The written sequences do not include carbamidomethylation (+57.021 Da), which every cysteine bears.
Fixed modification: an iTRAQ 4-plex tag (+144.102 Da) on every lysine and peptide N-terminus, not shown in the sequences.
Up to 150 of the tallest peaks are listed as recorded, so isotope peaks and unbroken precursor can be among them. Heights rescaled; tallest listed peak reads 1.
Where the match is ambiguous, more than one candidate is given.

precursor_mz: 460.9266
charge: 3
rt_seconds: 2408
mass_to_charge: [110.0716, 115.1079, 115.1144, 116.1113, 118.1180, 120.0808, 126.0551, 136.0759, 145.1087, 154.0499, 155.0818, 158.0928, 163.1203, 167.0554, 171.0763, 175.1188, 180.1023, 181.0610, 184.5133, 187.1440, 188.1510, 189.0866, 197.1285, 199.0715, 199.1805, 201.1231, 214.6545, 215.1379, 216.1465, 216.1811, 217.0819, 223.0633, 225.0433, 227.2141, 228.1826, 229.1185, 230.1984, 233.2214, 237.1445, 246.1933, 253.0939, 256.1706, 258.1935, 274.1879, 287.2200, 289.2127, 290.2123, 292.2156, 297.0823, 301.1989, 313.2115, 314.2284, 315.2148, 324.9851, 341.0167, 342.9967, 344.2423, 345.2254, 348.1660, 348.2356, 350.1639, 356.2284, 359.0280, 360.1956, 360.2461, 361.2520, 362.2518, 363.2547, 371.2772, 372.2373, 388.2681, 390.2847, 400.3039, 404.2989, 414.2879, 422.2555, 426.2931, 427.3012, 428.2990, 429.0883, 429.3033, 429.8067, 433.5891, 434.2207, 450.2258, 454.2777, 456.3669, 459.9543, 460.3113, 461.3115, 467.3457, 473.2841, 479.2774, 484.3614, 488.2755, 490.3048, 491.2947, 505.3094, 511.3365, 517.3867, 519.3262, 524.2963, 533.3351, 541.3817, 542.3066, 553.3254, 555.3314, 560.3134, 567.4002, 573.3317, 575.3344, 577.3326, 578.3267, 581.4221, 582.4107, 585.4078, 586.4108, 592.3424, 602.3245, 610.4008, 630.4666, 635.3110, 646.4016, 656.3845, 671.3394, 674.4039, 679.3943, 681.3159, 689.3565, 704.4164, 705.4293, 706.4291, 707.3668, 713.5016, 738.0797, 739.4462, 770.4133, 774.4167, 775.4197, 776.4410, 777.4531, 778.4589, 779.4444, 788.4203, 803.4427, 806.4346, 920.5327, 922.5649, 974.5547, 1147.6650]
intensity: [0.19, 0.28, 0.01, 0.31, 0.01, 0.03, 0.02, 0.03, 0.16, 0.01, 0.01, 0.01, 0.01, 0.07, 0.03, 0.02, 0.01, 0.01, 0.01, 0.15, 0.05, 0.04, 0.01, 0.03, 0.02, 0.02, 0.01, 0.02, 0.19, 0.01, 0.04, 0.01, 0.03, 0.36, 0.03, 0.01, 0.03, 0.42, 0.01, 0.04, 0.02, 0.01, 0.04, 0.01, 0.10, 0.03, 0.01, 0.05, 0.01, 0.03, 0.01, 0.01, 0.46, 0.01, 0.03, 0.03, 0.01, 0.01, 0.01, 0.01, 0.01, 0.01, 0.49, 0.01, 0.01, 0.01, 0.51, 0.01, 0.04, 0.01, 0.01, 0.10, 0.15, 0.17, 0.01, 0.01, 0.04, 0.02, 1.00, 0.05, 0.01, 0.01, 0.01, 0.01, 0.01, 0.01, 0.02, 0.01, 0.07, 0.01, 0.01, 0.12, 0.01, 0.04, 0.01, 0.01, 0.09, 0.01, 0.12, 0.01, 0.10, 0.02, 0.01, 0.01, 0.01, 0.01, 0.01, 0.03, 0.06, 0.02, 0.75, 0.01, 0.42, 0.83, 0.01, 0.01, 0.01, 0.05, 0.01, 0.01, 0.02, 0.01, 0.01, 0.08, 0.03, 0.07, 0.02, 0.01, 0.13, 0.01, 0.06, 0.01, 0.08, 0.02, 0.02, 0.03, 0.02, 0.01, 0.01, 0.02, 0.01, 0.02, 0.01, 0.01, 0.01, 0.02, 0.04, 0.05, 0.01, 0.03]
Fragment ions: 362.2518 y2 +AK; 491.2947 y3 +E; 578.3267 y4 +S; 707.3668 y5 +E; 806.4346 y6 +V; 216.1465 b1 +A; 315.2148 b2 +V; 428.2990 b3 +L; 575.3344 b4 +M[+15.9949]; 674.4039 b5 +V; 803.4427 b6 +E; 274.1879 y1-NH3; 344.2423 y2-H2O; 345.2254 y2-NH3; 473.2841 y3-H2O; 237.1445 y3-H2O++; 560.3134 y4-H2O; 689.3565 y5-H2O; 788.4203 y6-H2O; 511.3365 b4-CH4SO; 610.4008 b5-CH4SO; 739.4462 b6-CH4SO; 188.1510 a1; 287.2200 a2; 400.3039 a3; 189.0866 int(ES-CO); 199.0715 int(ES-H2O); 201.1231 int(VE-CO); 217.0819 int(ES); 229.1185 int(VE); 360.1956 int(VLM[+15.9949]); 145.1087 tag ion; 115.1079 reporter ion; 115.1144 reporter ion; 116.1113 reporter ion; 363.2547 y2 isotope; 429.3033 b3 isotope
Sequences that fit:
1. AVLM[+15.9949]VESEAK | 0.99
Modifications: oxidation on M4; Calculated monoisotopic mass: 1379.7574 Da; Mass error: +0.4 ppm; Share of listed intensity explained: 53%; Bond coverage: 8 of 9; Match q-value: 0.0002; Measured neutral mass: 1379.758 Da

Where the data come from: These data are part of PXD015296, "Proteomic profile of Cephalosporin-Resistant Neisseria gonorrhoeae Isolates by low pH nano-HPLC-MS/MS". Species sampled: Neisseria gonorrhoeae. Sample details: material: cells; medium: GC agar; time: 20 h growth; extract: whole-cell lysate, tryptic peptides; itraq channels: reference strain ATCC 49226 (114) and three cephalosporin-resistant clinical isolates (115, 116, 117). The proteins underwent trypsin digestion. The instrument in this experiment was Q Exactive.